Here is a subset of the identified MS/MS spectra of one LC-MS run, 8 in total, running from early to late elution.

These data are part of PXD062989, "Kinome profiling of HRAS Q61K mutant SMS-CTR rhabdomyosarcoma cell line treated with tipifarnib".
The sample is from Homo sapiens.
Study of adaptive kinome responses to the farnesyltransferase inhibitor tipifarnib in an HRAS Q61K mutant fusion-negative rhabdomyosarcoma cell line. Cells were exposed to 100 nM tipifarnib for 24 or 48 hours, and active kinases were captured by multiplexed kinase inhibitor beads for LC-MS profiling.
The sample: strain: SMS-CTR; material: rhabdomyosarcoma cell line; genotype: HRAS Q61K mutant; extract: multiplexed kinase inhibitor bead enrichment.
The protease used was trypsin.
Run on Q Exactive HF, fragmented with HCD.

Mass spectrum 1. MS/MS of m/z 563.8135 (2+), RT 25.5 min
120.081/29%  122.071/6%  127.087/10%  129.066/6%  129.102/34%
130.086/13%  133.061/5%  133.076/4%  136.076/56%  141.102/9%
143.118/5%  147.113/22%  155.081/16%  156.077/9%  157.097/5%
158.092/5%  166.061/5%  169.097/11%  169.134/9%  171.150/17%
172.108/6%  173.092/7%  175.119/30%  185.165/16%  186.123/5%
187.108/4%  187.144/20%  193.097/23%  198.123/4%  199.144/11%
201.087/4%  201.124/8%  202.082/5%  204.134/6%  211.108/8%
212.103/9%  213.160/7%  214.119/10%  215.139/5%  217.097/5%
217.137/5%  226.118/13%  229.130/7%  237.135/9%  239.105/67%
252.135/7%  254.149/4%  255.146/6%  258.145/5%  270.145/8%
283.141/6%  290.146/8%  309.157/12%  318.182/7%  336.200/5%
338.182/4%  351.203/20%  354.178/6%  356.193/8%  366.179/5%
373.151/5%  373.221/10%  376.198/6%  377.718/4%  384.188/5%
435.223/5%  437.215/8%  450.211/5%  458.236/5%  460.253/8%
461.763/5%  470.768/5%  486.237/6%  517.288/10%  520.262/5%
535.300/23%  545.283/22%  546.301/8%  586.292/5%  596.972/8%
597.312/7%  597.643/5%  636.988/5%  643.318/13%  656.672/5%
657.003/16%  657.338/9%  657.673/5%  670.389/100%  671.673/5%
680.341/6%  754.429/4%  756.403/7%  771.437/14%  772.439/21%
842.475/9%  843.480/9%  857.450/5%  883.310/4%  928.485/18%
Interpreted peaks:
- 158.092: y1-NH3
- 171.150: a2
- 175.119: y1
- 199.144: b2
- 384.188: y3-NH3
- 458.236: y4
- 586.292: y5
- 643.318: y6
- 756.403: y7
- 857.450: y8
- 928.485: y9
Likeliest peptide: VVATLGQGPER (confidence 0.90)
Formula: C48H83N15O16
Theoretical neutral mass: 1125.6142 Da
Protein's organism: Homo sapiens

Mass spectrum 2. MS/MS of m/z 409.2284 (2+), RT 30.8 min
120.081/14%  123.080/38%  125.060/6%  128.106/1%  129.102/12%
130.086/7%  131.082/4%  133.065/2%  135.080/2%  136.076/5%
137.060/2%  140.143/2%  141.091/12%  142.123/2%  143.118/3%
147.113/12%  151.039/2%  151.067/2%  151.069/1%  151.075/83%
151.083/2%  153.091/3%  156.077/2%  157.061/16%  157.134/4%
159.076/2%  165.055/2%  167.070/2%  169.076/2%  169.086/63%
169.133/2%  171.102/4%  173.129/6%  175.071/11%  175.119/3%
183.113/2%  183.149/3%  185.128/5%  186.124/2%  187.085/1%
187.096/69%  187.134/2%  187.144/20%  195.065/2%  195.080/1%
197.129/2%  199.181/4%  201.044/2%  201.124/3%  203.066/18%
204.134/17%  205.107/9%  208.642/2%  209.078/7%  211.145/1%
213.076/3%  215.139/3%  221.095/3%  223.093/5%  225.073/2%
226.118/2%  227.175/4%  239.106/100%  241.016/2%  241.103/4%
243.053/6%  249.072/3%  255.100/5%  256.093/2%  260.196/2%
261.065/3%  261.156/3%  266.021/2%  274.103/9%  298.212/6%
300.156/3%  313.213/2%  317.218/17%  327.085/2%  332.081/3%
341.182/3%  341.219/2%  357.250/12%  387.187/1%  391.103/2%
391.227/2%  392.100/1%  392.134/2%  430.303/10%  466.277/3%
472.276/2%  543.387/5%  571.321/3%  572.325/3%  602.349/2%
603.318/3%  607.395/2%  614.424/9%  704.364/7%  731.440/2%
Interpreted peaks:
- 129.102: y1-H2O
- 130.086: y1-NH3
- 147.113: y1
- 187.144: a2
- 197.129: b2-H2O
- 215.139: b2
- 260.196: y2
- 357.250: y3
- 472.276: y4
- 603.318: y5
- 704.364: y6
Likeliest peptide: LTMDPIK (confidence 0.90)
Formula: C36H64N8O11S
Theoretical neutral mass: 816.4415 Da
Protein's organism: Homo sapiens

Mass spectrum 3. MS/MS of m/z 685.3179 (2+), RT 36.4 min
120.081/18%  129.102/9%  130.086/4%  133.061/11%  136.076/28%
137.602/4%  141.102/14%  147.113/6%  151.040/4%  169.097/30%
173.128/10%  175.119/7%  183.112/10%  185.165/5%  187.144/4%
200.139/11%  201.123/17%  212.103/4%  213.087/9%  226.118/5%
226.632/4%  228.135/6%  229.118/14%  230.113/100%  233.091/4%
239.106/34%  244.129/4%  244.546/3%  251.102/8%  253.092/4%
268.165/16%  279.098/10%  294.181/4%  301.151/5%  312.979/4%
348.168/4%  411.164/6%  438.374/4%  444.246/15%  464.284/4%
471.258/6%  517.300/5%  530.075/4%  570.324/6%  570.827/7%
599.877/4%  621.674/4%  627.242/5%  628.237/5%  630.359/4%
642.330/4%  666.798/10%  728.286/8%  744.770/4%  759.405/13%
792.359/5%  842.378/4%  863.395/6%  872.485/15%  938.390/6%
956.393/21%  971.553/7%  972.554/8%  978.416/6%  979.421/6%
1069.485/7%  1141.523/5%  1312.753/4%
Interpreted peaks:
- 133.061: y1
- 212.103: y2-H2O
- 213.087: y2-NH3
- 230.113: y2
- 253.092: b2
- 301.151: y3
- 411.164: b4
- 627.242: b6
- 728.286: b7
- 938.390: b9-H2O
- 956.393: b9
- 1069.485: b10
Likeliest peptide: HDSATDTIDIAPN (confidence 0.99)
Formula: C56H88N16O24
Theoretical neutral mass: 1368.6157 Da
Protein's organism: Homo sapiens

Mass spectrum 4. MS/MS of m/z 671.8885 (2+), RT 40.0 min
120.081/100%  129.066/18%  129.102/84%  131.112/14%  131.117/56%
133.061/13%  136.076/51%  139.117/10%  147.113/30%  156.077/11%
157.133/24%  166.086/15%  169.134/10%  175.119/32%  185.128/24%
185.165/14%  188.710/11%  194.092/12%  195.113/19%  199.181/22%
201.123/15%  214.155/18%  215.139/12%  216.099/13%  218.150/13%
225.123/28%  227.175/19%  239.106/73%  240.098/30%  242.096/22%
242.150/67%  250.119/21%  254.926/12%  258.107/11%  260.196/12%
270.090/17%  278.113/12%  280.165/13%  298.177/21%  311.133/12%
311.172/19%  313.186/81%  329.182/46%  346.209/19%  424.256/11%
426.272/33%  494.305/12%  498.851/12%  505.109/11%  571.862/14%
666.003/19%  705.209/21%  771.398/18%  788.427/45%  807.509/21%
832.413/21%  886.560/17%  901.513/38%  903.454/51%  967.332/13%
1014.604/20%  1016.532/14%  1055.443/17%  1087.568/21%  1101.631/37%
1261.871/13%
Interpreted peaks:
- 129.102: y1-H2O
- 147.113: y1
- 201.123: y2-NH3
- 214.155: a2
- 218.150: y2
- 225.123: b2-NH3
- 242.150: b2
- 311.172: b3-H2O
- 313.186: IQA internal
- 329.182: b3
- 346.209: y3
- 424.256: b4-H2O
- 771.398: y7-NH3
- 788.427: y7
- 901.513: y8
- 1014.604: y9
- 1101.631: y10
Likeliest peptide: LQSLISNQIQAK (confidence 0.99)
Formula: C58H103N17O19
Theoretical neutral mass: 1341.7616 Da
Protein's organism: Homo sapiens

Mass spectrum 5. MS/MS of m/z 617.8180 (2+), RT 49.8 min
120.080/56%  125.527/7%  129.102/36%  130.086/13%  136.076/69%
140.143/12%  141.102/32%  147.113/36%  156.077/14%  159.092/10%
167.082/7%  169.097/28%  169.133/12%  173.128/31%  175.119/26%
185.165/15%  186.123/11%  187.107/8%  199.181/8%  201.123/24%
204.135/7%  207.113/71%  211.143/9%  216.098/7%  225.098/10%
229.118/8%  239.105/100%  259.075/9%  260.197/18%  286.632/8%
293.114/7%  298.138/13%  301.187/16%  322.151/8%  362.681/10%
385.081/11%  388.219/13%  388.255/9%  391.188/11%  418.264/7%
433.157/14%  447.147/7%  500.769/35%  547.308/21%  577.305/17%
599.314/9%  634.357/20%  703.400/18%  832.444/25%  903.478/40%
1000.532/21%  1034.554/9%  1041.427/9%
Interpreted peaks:
- 120.080: immonium F
- 129.102: y1-H2O
- 130.086: y1-NH3
- 147.113: y1
- 207.113: a2
- 260.197: y2
- 298.138: PAE internal
- 418.264: y4
- 500.769: y10^2+
- 547.308: y5
- 703.400: y7
- 832.444: y8
- 903.478: y9
- 1000.532: y10
Likeliest peptide: SFPAEGVESALK (confidence 0.99)
Formula: C55H87N13O19
Theoretical neutral mass: 1233.6241 Da
Protein's organism: Homo sapiens

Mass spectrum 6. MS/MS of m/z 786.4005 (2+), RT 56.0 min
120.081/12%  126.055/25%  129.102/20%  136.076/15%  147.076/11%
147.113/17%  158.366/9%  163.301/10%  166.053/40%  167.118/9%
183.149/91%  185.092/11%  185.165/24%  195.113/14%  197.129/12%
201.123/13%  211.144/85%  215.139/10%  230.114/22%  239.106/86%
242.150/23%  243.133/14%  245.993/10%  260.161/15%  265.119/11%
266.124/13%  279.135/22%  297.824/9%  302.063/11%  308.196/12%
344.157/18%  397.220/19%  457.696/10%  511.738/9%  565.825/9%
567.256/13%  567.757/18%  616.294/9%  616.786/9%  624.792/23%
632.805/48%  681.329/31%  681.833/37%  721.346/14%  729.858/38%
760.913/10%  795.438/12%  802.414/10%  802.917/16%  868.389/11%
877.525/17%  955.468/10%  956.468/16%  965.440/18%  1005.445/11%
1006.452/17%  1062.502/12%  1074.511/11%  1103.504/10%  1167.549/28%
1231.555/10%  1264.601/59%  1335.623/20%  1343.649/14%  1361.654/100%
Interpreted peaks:
- 167.118: PP-CO internal
- 183.149: a2
- 195.113: PP internal
- 201.123: SL internal
- 211.144: b2
- 242.150: y2-H2O
- 243.133: y2-NH3
- 260.161: y2
- 266.124: HQ internal
- 308.196: b3
- 397.220: y3
- 632.805: y11^2+
- 681.329: y12^2+
- 681.833: y12^2+ iso1
- 721.346: y13-NH3^2+
- 729.858: y13^2+
- 795.438: y7
- 955.468: y8
- 1062.502: b10
- 1167.549: y10
- 1264.601: y11
- 1343.649: y12-H2O
- 1361.654: y12
Likeliest peptide: LPPPPDC[Carbamidomethyl]PTSLHQL (confidence 0.99)
Formula: C70H110N18O21S
Theoretical neutral mass: 1570.7814 Da
Protein's organism: Homo sapiens

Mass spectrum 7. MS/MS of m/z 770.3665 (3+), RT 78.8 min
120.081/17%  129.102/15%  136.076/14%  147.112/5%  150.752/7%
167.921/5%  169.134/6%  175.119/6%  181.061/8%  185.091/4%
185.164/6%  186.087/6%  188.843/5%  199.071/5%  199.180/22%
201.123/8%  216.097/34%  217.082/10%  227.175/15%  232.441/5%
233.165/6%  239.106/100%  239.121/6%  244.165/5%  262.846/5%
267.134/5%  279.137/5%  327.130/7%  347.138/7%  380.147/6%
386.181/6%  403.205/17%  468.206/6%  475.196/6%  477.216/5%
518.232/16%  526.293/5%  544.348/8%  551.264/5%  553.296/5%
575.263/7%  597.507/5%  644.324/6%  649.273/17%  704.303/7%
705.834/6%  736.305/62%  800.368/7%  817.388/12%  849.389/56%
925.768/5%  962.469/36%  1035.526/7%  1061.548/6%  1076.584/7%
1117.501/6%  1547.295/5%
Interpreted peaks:
- 175.119: y1
- 199.071: b2-NH3
- 199.180: IL-CO internal
- 201.123: IS internal
- 216.097: b2
- 217.082: SE internal
- 227.175: IL internal
- 347.138: b3
- 386.181: y3-NH3
- 403.205: y3
- 475.196: b4
- 518.232: y4
- 649.273: y5
- 704.303: b6
- 736.305: y6
- 800.368: b7-NH3
- 817.388: b7
- 849.389: y7
- 962.469: y8
- 1061.548: y9
Likeliest peptide: SQMQTQISETNVILSMDNNR (confidence 0.99)
Formula: C92H157N29O36S2
Theoretical neutral mass: 2308.0787 Da
Protein's organism: Homo sapiens

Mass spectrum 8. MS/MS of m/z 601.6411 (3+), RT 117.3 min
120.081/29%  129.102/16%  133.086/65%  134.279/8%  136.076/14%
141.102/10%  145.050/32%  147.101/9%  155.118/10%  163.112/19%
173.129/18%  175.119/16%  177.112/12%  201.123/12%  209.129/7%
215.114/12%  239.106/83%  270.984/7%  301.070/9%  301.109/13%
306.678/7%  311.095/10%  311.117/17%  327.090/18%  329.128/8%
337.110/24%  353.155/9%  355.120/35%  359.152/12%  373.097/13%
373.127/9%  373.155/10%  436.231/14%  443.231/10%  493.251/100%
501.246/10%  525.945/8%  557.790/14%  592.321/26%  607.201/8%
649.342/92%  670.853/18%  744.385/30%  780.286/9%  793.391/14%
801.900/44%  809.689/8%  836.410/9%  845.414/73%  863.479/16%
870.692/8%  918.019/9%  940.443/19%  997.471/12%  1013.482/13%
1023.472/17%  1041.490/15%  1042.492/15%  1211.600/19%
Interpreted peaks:
- 120.081: immonium F
- 173.129: a2
- 175.119: y1
- 201.123: b2
- 215.114: y2-NH3
- 436.231: y4
- 493.251: y5
- 592.321: y6
- 649.342: y7
- 670.853: y13^2+
- 744.385: y14^2+
- 793.391: y15-NH3^2+
- 801.900: y15^2+
- 836.410: y16-H2O^2+
- 845.414: y16^2+
- 863.479: y9
- 940.443: b8
- 1023.472: b9-H2O
- 1041.490: b9
- 1042.492: b9 iso1
- 1211.600: b11
Likeliest peptide: LSDFNIIDTLGVGGFGR and a sodium ion in place of a proton (+21.982 Da), position not fixed by the fragments (confidence 0.90)
Protein's organism: Homo sapiens